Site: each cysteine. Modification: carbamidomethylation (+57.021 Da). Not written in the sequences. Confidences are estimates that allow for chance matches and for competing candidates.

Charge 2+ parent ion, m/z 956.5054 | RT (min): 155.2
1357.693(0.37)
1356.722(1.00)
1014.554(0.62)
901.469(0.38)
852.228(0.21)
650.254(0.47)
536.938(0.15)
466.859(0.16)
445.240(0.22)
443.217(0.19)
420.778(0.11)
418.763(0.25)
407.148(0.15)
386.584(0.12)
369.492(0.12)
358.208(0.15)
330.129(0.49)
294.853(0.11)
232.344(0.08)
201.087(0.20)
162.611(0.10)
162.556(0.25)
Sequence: AEELINDLLSQIQSPNK (prob. 0.70) / AEELINDILSQIQSPNK (prob. 0.30)
Explained peaks (best match):
1357.693(0.37) ?
1356.722(1.00) y12
1014.554(0.62) y9
901.469(0.38) y8
852.228(0.21) ?
650.254(0.47) ?
536.938(0.15) ?
466.859(0.16) ?
445.240(0.22) y4
443.217(0.19) b4
420.778(0.11) ?
418.763(0.25) ?
407.148(0.15) ?
386.584(0.12) ?
369.492(0.12) ?
358.208(0.15) y3
330.129(0.49) b3
294.853(0.11) ?
232.344(0.08) ?
201.087(0.20) b2
162.611(0.10) ?
162.556(0.25) ?

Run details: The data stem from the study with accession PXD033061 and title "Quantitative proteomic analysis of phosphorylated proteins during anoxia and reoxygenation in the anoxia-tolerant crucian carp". organism=Carassius carassius. Digestion of the proteins employed trypsin. Which instrument? Q Exactive.